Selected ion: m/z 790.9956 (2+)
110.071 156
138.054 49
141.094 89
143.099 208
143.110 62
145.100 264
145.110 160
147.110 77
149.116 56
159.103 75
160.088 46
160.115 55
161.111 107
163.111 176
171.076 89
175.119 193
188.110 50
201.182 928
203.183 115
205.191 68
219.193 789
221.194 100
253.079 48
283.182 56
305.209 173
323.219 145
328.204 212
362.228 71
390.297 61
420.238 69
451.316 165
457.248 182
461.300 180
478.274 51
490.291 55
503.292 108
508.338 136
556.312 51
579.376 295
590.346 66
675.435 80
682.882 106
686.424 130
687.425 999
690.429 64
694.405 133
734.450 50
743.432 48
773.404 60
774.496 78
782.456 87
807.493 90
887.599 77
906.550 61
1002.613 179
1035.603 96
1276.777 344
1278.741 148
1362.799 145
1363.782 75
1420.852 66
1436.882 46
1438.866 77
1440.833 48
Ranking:
1) IK(itraq8)EVIDAGK(itraq8) (99%)
Elemental formula: C57[13C]14H125N17[15N]2O20; Theoretical neutral mass: 1579.9759 Da; Intensity explained: 15%; Cleavages seen: 8 of 8; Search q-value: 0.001; Protein: Adenylate kinase 2, mitochondrial (C7M84_007681, A0A3R7PQF1); Position in protein: 60-68; Neutral mass: 1579.977 Da; Order not shown by the fragments: none
Fragment matches: y1 451.316, y2 508.338, y3 579.376, b3 675.435, y4 694.405, y8(2+) 734.450, b4 774.496, y5 807.493, b5 887.599, y6 906.550, b6 1002.613, y7 1035.603

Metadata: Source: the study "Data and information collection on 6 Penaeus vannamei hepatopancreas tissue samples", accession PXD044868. The origin of the sample is Penaeus vannamei. Conditions of this sample: material: hepatopancreas; treatment: white spot syndrome virus infection; time: 12 h post infection. The enzyme used for digestion was trypsin. What were the spectra measured on? Q Exactive HF.